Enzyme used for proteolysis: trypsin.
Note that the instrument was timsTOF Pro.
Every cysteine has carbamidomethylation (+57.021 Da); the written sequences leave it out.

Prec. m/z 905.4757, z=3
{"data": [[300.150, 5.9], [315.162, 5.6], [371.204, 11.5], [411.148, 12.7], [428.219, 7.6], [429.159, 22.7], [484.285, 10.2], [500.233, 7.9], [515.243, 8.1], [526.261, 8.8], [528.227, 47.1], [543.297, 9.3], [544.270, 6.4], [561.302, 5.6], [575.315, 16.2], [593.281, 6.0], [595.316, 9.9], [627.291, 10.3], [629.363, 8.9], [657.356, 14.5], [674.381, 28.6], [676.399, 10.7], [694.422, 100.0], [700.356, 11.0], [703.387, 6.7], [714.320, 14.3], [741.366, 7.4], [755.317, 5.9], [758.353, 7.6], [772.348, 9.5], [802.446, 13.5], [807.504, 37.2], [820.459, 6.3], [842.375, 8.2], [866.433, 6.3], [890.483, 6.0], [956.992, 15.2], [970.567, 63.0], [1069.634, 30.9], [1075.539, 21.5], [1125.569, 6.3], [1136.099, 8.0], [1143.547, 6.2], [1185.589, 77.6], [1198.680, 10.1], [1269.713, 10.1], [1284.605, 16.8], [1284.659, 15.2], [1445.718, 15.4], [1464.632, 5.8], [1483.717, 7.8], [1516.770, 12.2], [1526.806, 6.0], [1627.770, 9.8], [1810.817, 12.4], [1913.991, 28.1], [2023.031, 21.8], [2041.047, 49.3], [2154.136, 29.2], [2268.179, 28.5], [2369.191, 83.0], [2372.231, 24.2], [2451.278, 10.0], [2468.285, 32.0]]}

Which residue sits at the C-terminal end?
K, that is, lysine.

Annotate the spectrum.
315.16,internal VTN
371.20,y3+
484.29,y4+
500.23,internal EIQE
543.30,b5-H2O+
544.27,b5-NH3+
561.30,b5+
657.36,b6-NH3+
674.38,b6+
676.40,y6-H2O+
694.42,y6+
802.45,b7+
807.50,y7+
820.46,y14++
956.99,y17++
970.57,y8+
1069.63,y9+
1075.54,b10+
1125.57,y20-H2O++
1198.68,y10+
1269.71,y11+
1284.66,b23++
1445.72,b13+
1516.77,b14+
1526.81,y13+
1627.77,b15-H2O+
2023.03,y18-H2O+
2041.05,y18+
2154.14,y19+
2268.18,y20+
2369.19,y21+
2451.28,y22-NH3+
2468.29,y22+

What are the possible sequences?
* VFVTNIQSGEIQEAEVYLPIISHK [99%]